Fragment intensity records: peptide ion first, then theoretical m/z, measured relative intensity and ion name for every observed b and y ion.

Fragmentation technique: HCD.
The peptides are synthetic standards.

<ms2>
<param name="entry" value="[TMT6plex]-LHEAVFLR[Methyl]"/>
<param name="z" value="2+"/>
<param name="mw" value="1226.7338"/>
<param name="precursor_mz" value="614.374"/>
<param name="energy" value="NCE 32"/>
<moz>189.135 302.219 340.700 343.254 390.234 443.251 449.287 463.768 480.313 520.311 548.355 609.356 619.393 680.393 748.435 779.461 885.494 926.530 1039.614</moz>
<h>98 5 42 93 66 31 8 39 24 5 9 39 46 32 39 55 100 50 30</h>
<label>"y(1)" "y(2)" "b(4)^2+" "b(1)" "b(5)^2+" "y(7)^2+" "y(3)" "b(6)^2+" "b(2)" "b(7)^2+" "y(4)" "b(3)" "y(5)" "b(4)" "y(6)" "b(5)" "y(7)" "b(6)" "b(7)"</label>
</ms2>

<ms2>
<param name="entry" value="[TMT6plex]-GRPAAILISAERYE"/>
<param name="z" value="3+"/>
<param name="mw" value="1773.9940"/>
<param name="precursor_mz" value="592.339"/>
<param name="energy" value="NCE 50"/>
<moz>148.060 222.150 270.676 287.192 306.195 311.124 341.714 398.256 443.293 454.798 467.225 511.340 540.346 554.856 596.267 611.383 654.896 667.305 682.420 754.337 795.504 867.421 908.588 980.505 1093.589 1332.716</moz>
<h>19 19 4 13 24 34 59 72 22 100 47 35 9 34 9 19 6 12 28 59 31 34 24 21 6 6</h>
<label>"y(1)" "b(2)^2+" "b(3)^2+" "b(1)" "b(4)^2+" "y(2)" "b(5)^2+" "b(6)^2+" "b(2)" "b(7)^2+" "y(3)" "b(8)^2+" "b(3)" "b(9)^2+" "y(4)" "b(4)" "b(11)^2+" "y(5)" "b(5)" "y(6)" "b(6)" "y(7)" "b(7)" "y(8)" "y(9)" "y(12)"</label>
</ms2>

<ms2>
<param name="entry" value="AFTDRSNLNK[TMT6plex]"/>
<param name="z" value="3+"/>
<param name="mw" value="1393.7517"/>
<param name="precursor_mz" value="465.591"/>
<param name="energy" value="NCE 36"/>
<moz>219.113 376.276 480.793 490.319 538.307 588.830 591.289 603.403 662.365 717.446 792.363 804.478</moz>
<h>11 38 21 35 13 100 3 5 11 3 11 7</h>
<label>"b(2)" "y(1)" "y(6)^2+" "y(2)" "y(7)^2+" "y(8)^2+" "b(5)" "y(3)" "y(9)^2+" "y(4)" "b(7)" "y(5)"</label>
</ms2>

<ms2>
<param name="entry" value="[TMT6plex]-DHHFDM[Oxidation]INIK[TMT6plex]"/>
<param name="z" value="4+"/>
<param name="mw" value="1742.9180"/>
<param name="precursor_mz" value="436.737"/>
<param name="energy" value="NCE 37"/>
<moz>294.475 310.161 343.487 345.197 376.276 383.695 441.209 482.256 489.360 514.727 571.269 603.403 619.315 766.383 881.410</moz>
<h>12 22 2 27 74 9 100 35 20 32 1 7 10 1 2</h>
<label>"b(5)^3+" "b(3)^2+" "b(6)^3+" "b(1)" "y(1)" "b(4)^2+" "b(5)^2+" "b(2)" "y(2)" "b(6)^2+" "b(7)^2+" "y(3)" "b(3)" "b(4)" "b(5)"</label>
</ms2>

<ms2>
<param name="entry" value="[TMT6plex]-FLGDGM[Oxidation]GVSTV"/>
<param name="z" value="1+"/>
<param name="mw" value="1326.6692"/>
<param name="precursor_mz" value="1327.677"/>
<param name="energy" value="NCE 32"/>
<moz>377.239 490.323 547.344 662.371 719.393 866.428 923.449 1022.518 1109.550 1210.598</moz>
<h>34 35 13 100 19 7 10 11 6 3</h>
<label>"b(1)" "b(2)" "b(3)" "b(4)" "b(5)" "b(6)" "b(7)" "b(8)" "b(9)" "b(10)"</label>
</ms2>

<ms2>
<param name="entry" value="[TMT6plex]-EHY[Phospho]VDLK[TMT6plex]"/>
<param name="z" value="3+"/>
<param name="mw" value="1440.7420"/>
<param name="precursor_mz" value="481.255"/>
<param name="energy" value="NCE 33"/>
<moz>245.184 248.639 359.213 370.154 376.276 419.689 477.202 489.360 496.272 533.744 542.276 604.387 703.455 739.301 838.370 946.485 953.397</moz>
<h>1 19 10 100 46 20 81 45 64 3 2 57 17 9 1 3 5</h>
<label>"y(2)^2+" "b(2)^2+" "b(1)" "b(3)^2+" "y(1)" "b(4)^2+" "b(5)^2+" "y(2)" "b(2)" "b(6)^2+" "y(6)^2+" "y(3)" "y(4)" "b(3)" "b(4)" "y(5)" "b(5)"</label>
</ms2>

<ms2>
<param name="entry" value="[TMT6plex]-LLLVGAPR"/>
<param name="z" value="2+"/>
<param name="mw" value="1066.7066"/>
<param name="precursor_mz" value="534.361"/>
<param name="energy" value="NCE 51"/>
<moz>175.119 272.172 343.209 343.254 400.230 456.338 499.299 569.422 612.383 668.491 725.512</moz>
<h>41 27 6 91 13 100 9 71 9 14 17</h>
<label>"y(1)" "y(2)" "y(3)" "b(1)" "y(4)" "b(2)" "y(5)" "b(3)" "y(6)" "b(4)" "b(5)"</label>
</ms2>

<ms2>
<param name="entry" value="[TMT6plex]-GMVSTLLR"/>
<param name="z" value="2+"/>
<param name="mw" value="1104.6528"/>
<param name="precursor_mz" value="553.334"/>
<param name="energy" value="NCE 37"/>
<moz>175.119 287.192 288.203 401.287 418.232 502.335 517.301 589.367 604.333 688.435 705.380 818.464 819.476 931.548</moz>
<h>100 10 7 3 17 3 19 10 21 9 74 57 23 22</h>
<label>"y(1)" "b(1)" "y(2)" "y(3)" "b(2)" "y(4)" "b(3)" "y(5)" "b(4)" "y(6)" "b(5)" "b(6)" "y(7)" "b(7)"</label>
</ms2>

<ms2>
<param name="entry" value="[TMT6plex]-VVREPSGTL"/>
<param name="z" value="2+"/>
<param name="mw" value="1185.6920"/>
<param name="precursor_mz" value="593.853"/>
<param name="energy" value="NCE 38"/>
<moz>132.102 233.150 290.171 329.239 357.229 380.203 405.755 428.307 449.271 474.256 477.782 528.306 603.298 713.451 759.400 858.468 954.557 1055.605</moz>
<h>63 52 9 65 82 5 14 37 26 57 35 100 8 14 11 52 8 5</h>
<label>"y(1)" "y(2)" "y(3)" "b(1)" "b(4)^2+" "y(7)^2+" "b(5)^2+" "b(2)" "b(6)^2+" "y(5)" "b(7)^2+" "b(8)^2+" "y(6)" "b(4)" "y(7)" "y(8)" "b(7)" "b(8)"</label>
</ms2>